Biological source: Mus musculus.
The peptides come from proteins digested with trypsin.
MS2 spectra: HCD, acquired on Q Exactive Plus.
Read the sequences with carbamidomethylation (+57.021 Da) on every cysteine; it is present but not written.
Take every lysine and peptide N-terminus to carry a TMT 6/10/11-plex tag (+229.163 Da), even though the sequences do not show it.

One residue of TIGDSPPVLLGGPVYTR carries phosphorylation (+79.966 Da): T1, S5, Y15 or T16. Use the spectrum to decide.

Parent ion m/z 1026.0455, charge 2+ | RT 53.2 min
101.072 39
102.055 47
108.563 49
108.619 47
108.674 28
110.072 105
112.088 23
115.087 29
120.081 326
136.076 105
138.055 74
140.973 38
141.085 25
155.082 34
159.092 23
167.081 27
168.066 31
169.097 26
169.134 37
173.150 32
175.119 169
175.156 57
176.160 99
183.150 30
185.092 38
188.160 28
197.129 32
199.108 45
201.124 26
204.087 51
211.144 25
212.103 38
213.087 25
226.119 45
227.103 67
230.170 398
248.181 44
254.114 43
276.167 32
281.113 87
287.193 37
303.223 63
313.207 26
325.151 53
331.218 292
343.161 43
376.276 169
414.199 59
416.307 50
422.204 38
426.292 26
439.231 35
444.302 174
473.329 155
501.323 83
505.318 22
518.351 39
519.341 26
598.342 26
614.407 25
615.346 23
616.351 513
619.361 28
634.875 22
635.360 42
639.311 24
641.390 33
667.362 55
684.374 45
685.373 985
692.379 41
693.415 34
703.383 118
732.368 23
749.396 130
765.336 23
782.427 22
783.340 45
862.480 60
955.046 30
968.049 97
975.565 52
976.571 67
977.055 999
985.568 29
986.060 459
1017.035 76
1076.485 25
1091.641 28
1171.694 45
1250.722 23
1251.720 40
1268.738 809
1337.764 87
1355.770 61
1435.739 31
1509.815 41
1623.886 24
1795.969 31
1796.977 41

S5 accounts for b_1 at 331.218, b_2 at 444.302 and b_4 at 616.351, which T1 cannot do. Putting the modification on S5 matches y_7 at 749.396, y_8 at 862.480 and y_12 at 1268.738; putting it on Y15 does not. A fit to y_7 at 749.396, y_8 at 862.480 and y_12 at 1268.738 is obtained with S5 and not with T16. With the modification at S5, the peptide reads TIGDS(ph)PPVLLGGPVYTR.

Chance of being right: 0.99
Matched peaks: 977.06 precursor-98^2, 685.37 b_5-98, 1268.74 y_12, 616.35 b_4, 230.17 tag ion, 331.22 b_1, 444.30 b_2, 175.12 y_1, 473.33 a_3, 749.40 y_7, 136.08 Imm-Y, 1337.76 y_13-98, 501.32 b_3, 1017.04 precursor-18^2, 303.22 a_1, 862.48 y_8, 975.57 y_9, 416.31 a_2, 1171.69 y_11, 692.38 y_6, 1509.82 y_15-98, 1251.72 y_12-17, 212.10 internal-GGP, 422.20 y_3-17, 169.13 internal-PV-28, 439.23 y_3, 155.08 internal-GP, 276.17 y_2, 197.13 internal-PV, 1435.74 y_13, 1091.64 b_9-98, 426.29 b_2-18, 598.34 b_4-18, 112.09 Imm-R-17, 765.34 b_5-18, 732.37 y_7-17, 1250.72 y_12-18, 634.88 y_12^2, 782.43 b_6-98